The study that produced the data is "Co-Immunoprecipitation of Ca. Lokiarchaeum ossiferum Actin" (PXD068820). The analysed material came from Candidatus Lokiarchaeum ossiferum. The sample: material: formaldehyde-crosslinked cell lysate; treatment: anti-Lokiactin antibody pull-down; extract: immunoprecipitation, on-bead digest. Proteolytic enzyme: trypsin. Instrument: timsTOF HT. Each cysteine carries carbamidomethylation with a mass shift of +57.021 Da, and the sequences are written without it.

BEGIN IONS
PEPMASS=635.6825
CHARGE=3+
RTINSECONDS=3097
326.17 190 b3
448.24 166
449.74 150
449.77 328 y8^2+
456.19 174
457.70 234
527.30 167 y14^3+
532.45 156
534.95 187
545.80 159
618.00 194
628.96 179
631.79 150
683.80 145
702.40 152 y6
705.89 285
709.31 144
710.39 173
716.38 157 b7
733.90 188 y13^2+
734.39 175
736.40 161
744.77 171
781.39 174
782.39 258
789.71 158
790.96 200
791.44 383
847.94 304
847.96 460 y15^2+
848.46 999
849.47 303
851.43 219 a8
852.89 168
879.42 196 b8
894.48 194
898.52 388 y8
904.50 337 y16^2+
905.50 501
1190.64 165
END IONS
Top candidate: PIDIGGYYKPVEELAIK
Reliability: 99%
Modifications: none
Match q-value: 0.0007
Order not fixed by the main ion series: G5-Y7, P10-V11, E12-K17